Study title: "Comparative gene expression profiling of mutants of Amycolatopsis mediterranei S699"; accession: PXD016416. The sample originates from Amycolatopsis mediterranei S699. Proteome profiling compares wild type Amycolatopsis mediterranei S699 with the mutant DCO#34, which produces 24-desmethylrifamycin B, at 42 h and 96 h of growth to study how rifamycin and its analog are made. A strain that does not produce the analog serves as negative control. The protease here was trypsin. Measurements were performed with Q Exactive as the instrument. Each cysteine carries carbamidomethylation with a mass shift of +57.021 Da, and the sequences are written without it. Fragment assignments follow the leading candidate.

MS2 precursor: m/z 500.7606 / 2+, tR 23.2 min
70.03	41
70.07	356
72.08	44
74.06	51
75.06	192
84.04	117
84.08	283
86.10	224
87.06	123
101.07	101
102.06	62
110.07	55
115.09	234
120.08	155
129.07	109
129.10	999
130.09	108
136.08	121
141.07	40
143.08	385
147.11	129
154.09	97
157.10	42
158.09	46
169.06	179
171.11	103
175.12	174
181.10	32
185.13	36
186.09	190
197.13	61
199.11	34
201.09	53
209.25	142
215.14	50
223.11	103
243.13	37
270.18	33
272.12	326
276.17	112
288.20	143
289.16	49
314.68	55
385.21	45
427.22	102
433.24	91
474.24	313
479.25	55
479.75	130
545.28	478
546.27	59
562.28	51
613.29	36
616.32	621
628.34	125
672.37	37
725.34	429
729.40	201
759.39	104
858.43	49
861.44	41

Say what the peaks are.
{"y1 +R": 175.12, "y3 +GG": 289.16, "y5 +GQ": 474.24, "y6 +A": 545.28, "y7 +A": 616.32, "y8 +L": 729.40, "b2 +AA": 143.08, "b3 +E": 272.12, "b4 +L": 385.21, "y1-NH3": 158.09, "a2": 115.09, "immonium E-H2O": 84.04, "immonium L/I": 86.10, "immonium Q": 101.07, "immonium E": 102.06}

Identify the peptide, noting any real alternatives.
AAELAAGQGGR
Probability correct: 0.99

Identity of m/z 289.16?
At m/z 289.16: y3, corresponding to the last 3 residues (GGR), charge 1+.